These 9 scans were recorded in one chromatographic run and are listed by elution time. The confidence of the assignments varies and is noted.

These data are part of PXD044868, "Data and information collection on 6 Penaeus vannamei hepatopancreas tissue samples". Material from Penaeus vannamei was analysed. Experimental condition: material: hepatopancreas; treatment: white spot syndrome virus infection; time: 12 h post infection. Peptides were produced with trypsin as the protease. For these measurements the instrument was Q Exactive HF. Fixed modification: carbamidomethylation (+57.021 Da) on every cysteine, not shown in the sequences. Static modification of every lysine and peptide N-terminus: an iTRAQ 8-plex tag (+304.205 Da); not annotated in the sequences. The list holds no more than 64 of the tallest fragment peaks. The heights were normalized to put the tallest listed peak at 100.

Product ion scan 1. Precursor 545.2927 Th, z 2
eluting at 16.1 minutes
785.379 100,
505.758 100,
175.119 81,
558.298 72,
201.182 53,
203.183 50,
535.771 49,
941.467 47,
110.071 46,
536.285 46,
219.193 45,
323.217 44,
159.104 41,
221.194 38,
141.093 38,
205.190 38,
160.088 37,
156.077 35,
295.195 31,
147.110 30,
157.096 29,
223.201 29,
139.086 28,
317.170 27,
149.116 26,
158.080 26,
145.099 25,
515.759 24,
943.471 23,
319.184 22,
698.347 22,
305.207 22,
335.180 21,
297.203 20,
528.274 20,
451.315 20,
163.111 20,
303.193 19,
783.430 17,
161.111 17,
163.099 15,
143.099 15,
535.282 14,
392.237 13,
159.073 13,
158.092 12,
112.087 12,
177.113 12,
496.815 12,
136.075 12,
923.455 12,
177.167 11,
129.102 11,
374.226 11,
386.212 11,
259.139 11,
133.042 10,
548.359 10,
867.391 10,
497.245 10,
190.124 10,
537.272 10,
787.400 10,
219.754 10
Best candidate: SYSTATR
Conf.: about even
Annotation: R-NH3 immonium 112.087; Y immonium 136.075; y1-NH3 158.092; y1 175.119; y2-NH3 259.139; b1 392.237; y5 535.282; p-H2O(2+) 536.285; y6 698.347

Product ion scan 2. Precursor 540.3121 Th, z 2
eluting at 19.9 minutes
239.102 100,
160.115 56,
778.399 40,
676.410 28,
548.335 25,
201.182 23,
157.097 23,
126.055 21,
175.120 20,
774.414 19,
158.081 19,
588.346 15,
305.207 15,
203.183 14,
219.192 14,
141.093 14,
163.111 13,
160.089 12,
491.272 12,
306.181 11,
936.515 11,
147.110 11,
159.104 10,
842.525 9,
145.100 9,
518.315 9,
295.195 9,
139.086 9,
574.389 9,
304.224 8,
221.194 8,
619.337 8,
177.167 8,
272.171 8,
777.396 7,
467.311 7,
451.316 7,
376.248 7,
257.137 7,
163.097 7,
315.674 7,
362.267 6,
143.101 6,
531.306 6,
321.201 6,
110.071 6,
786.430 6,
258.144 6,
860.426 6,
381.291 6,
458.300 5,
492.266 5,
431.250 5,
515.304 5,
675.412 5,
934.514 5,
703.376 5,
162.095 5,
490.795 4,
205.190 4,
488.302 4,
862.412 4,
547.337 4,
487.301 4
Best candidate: no reliable match

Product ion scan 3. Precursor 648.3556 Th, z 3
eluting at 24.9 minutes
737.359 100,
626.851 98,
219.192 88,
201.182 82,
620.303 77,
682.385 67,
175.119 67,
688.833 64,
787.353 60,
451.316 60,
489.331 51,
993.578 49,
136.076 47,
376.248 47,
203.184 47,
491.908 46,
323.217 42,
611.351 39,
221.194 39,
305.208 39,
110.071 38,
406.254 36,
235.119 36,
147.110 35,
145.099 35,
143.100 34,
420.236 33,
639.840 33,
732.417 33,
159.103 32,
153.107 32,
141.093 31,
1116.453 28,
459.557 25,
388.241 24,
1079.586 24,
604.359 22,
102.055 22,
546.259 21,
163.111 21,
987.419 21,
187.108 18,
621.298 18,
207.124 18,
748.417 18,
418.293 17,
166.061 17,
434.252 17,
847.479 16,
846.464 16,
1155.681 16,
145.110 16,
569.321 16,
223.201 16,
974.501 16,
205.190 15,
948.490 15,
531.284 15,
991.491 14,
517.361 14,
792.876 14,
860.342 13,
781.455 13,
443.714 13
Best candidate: AIN[Deamidated]QGGQTSVACK
Conf.: almost certain
Molecular formula: C67[13C]14H139N23[15N]2O27S | Cleavages seen: 9 of 12
Annotation: b1 376.248; y1 451.316; b2 489.331; b3 604.359; y2 611.351; y3 682.385; b4 732.417; y4 781.455; b6 846.464; y7-H2O 1079.586

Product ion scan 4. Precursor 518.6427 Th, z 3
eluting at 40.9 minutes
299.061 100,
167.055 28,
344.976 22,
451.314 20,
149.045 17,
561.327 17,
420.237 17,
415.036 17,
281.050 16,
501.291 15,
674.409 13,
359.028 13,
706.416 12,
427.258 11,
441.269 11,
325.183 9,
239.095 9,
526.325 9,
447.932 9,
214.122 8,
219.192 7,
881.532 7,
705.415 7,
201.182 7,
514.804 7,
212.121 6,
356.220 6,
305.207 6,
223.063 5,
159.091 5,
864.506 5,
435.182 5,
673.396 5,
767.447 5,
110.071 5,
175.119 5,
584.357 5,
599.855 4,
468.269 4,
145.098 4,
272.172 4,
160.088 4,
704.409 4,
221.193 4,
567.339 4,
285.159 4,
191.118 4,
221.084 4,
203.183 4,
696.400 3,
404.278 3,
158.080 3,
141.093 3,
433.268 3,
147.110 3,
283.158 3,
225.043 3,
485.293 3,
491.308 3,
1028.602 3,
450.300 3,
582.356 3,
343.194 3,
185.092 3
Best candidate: AGQILANMK
Conf.: highly likely
Molecular formula: C54[13C]14H120N18[15N]2O18S | Cleavages seen: 6 of 8 | Protein match: Trifunctional enzyme subunit beta, mitochondrial (C7M84_022086, A0A423U7W2) | Taxon: Penaeus vannamei | Cleavage: one end was not made by the enzyme
Annotation: b2 433.268; y1 451.314; b3 561.327; y2 582.356; b4 674.409; y3 696.400

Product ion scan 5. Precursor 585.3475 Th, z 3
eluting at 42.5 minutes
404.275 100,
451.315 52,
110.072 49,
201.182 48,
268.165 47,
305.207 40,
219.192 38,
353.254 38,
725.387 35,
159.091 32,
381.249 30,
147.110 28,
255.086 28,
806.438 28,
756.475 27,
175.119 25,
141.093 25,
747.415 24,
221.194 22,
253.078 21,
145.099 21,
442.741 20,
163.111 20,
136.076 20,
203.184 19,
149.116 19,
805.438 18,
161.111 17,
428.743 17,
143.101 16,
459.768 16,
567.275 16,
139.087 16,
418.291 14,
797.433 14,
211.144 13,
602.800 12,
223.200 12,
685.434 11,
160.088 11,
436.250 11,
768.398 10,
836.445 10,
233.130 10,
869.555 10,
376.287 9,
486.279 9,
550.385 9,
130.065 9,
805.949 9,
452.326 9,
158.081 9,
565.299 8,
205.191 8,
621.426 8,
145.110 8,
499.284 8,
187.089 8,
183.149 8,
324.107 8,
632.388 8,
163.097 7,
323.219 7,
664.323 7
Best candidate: VIDDHLAVQGIIR via the M+1 peak
Conf.: almost certain
Molecular formula: C71[13C]7H133N22[15N]O22 | Cleavages seen: 7 of 12 | Protein match: 2-oxoglutarate dehydrogenase, mitochondrial (C7M84_000100, A0A3R7PSE6) | Taxon: Penaeus vannamei
Annotation: H immonium 110.072; y1 175.119; a1 376.287; b1 404.275; b5(2+) 442.741; b6(2+) 499.284; b3 632.388; y6 685.434; b4 747.415; y7 756.475; y8 869.555

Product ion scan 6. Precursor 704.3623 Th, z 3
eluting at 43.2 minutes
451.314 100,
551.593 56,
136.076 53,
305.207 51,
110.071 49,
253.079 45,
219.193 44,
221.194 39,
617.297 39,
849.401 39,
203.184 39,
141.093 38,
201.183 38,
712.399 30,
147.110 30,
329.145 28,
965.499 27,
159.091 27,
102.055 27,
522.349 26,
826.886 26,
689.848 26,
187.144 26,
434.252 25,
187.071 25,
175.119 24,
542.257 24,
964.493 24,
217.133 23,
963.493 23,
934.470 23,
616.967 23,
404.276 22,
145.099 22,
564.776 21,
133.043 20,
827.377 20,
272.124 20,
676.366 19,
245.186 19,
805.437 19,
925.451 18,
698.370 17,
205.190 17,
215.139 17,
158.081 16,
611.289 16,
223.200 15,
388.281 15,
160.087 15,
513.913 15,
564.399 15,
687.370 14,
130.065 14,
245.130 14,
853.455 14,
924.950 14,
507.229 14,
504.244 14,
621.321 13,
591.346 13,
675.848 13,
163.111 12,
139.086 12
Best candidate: ELEEEHGIHCNLTLL
Conf.: almost certain
Molecular formula: C84[13C]7H147N24[15N]O30S | Cleavages seen: 8 of 14 | Protein match: Transaldolase (C7M84_011274, A0A3R7M947) | Taxon: Penaeus vannamei | Cleavage: one end was not made by the enzyme
Annotation: E immonium 102.055; H immonium 110.071; C(cam) immonium 133.043; y2 245.186; b1 434.252; b7(2+) 564.776; b8(2+) 621.321; b9(2+) 689.848; p-H2O(3+) 698.370; b4 805.437; b11(2+) 826.886; b13-H2O(2+) 924.950; b13-NH3(2+) 925.451; b5 934.470

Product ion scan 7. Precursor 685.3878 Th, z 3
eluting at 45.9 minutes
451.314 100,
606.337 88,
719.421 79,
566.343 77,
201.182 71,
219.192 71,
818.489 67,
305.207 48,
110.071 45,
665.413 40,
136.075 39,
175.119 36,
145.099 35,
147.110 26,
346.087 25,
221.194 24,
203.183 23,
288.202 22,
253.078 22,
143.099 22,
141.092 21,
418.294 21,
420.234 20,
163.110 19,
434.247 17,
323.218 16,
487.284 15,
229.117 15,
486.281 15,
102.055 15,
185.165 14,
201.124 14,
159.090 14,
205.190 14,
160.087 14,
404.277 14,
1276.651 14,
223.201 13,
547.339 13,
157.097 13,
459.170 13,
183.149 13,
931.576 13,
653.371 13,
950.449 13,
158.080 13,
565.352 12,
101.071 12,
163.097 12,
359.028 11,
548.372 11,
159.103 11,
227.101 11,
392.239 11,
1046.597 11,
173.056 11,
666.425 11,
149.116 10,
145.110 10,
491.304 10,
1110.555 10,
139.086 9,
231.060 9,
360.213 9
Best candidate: SVDIVLDN[Deamidated]DLVDK
Conf.: highly likely
Molecular formula: C76[13C]14H152N20[15N]2O31 | Cleavages seen: 10 of 12 | Protein match: DNA replication licensing factor MCM3 (C7M84_014359, A0A423STN1) | Taxon: Penaeus vannamei
Annotation: int DN[Deamidated]D 346.087; b1 392.239; y1 451.314; int LDN[Deamidated]D 459.170; y2 566.343; b3 606.337; y3 665.413; b4 719.421; b5 818.489; b6 931.576; b7 1046.597; b9 1276.651

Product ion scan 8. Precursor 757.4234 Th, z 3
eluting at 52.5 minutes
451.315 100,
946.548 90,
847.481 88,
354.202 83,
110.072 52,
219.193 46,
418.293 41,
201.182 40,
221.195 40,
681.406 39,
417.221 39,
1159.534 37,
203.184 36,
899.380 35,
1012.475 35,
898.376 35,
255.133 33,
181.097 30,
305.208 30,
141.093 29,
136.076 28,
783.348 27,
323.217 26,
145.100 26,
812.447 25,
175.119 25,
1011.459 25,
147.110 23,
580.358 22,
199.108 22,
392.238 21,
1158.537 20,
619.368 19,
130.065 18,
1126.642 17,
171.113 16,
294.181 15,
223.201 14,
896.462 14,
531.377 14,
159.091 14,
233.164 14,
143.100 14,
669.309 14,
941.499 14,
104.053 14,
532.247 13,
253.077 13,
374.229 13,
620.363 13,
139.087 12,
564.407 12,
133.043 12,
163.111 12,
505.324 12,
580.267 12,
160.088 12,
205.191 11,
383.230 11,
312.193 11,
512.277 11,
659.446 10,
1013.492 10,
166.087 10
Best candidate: SLNLDVPTLAEMTEK via the M+1 peak
Conf.: almost certain
Molecular formula: C85[13C]14H169N23[15N]2O32S | Cleavages seen: 10 of 14 | Protein match: Alkaline phosphatase (C7M84_014508, A0A423STA5) | Taxon: Penaeus vannamei
Annotation: M immonium 104.053; int PTL-H2O 294.181; int PTL 312.193; int PTLA 383.230; b1 392.238; y1 451.315; b2 505.324; y2 580.358; b3 619.368; y3 681.406; y4 812.447; b5 847.481; y5 941.499; b6 946.548; b8-H2O 1126.642

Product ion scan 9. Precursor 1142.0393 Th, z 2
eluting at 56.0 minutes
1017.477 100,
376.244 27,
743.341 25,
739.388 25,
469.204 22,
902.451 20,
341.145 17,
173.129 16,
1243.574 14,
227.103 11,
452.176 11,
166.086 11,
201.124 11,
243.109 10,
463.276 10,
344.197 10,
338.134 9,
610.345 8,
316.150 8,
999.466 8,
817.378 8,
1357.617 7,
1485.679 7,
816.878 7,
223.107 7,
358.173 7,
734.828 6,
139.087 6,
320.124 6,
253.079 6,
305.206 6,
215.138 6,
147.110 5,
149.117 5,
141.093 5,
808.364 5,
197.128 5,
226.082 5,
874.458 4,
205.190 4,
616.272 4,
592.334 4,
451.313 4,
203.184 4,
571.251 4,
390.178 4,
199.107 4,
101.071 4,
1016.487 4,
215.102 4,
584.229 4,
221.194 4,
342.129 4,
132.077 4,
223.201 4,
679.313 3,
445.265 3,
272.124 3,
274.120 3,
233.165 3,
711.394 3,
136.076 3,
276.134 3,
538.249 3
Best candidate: ASFEYDPENQFLTVDGF
Conf.: almost certain
Molecular formula: C98[13C]7H147N22[15N]O34 | Cleavages seen: 13 of 16 | Protein match: Putative lysosomal alpha-glucosidase-like (C7M84_015579, A0A3R7LY80) | Taxon: Penaeus vannamei | Cleavage: one end was not made by the enzyme
Annotation: Q immonium 101.071; Y immonium 136.076; y1 166.086; int TV-CO 173.129; int LT-H2O 197.128; int PE-CO 199.107; int TV 201.124; int VD 215.102; int LT 215.138; y2 223.107; int PE 227.103; int NQ 243.109; int VDG 272.124; int QF 276.134; int TVD 316.150; y3-H2O 320.124; y3 338.134; int PEN 341.145; int DPE 342.129; b1 376.244; int NQF 390.178; b2-H2O 445.265; b2 463.276; int PENQ 469.204; y5 538.249; b3-H2O 592.334; b3 610.345; int PENQF 616.272; a4 711.394; b4 739.388; a5 874.458; b5 902.451; b6-H2O 999.466; b6 1017.477; b8 1243.574; b9 1357.617; b10 1485.679